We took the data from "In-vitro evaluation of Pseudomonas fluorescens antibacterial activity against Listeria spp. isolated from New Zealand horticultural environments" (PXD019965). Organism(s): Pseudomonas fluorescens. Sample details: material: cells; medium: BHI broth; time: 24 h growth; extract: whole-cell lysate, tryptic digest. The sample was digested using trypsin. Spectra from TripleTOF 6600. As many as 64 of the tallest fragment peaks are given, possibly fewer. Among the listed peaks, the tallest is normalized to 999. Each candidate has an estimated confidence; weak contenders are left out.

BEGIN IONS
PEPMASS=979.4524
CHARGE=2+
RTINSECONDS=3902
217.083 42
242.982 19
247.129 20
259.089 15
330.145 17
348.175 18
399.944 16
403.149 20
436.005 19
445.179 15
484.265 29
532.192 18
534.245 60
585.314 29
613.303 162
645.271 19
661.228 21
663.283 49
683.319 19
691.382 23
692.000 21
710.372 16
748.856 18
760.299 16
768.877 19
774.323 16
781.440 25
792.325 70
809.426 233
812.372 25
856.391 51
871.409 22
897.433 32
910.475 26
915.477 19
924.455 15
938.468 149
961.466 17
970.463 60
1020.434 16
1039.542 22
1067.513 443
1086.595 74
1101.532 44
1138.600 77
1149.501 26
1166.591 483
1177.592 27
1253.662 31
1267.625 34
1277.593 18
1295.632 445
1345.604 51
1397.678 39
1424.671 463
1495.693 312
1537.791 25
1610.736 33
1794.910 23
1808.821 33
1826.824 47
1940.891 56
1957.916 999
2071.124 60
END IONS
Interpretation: AAANREPVEEVEEADTDI
ID confidence: 99%
Modified residues: none; Chemical formula: C80H128N22O35; Calculated mass: 1956.8912 Da; Mass error: -0.5 ppm; Bond coverage: 13 of 17; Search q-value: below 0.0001; Species: Pseudomonas fluorescens; Stretches of unproven order: A1-R5
Annotation:
  247.129 y2
  348.175 y3
  534.245 y5
  663.283 y6
  792.325 y7
  1020.434 y9
  1149.501 y10
  1345.604 y12
  484.265 b5
  613.303 b6
  710.372 b7
  809.426 b8
  938.468 b9
  1067.513 b10
  1166.591 b11
  1295.632 b12
  1424.671 b13
  1495.693 b14
  1610.736 b15
  856.391 b16++
  1826.824 b17
  645.271 y6-H2O
  774.323 y7-H2O
  1277.593 b12-H2O
  1808.821 b17-H2O
  585.314 a6
  910.475 a9
  1267.625 a12
  970.463 precursor-H2O++
  217.083 internal DT
  403.149 internal ADTD